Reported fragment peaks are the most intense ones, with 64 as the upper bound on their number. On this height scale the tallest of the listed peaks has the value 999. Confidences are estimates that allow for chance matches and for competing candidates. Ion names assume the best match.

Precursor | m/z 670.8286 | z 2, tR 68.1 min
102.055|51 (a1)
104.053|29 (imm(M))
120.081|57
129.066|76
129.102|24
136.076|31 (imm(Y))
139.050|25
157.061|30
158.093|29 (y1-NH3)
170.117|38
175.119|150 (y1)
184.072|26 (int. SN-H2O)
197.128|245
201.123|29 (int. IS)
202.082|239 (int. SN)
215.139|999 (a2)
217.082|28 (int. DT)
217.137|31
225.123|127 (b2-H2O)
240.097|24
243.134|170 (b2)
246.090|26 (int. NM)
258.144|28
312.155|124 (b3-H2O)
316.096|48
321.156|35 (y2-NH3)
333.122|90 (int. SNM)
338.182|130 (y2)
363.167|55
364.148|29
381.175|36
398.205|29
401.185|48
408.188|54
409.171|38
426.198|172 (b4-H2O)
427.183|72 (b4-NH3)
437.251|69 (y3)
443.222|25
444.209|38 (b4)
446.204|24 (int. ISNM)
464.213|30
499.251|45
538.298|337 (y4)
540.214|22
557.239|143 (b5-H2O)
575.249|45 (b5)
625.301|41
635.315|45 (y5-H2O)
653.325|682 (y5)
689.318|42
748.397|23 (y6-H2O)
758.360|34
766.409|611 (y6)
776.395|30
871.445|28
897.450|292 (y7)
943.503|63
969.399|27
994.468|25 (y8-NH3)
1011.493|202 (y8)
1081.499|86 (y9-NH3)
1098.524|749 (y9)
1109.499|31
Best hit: EISNMIDTVYR (prob. 99%)
Elemental formula: C57H93N15O20S; Calculated mass: 1339.6442 Da; Backbone bonds with an ion: 9 of 10; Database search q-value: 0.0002

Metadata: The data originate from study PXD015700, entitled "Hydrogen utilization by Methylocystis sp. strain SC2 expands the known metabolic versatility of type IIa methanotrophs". The origin of the sample is Methylocystis hydrogenophila. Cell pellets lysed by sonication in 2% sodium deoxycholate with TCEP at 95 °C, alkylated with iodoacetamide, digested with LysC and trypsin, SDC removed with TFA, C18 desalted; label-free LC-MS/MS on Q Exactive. Sample conditions: strain: SC2; material: cells. Cleavage enzyme: trypsin. The experiment used Q Exactive as its mass spectrometer.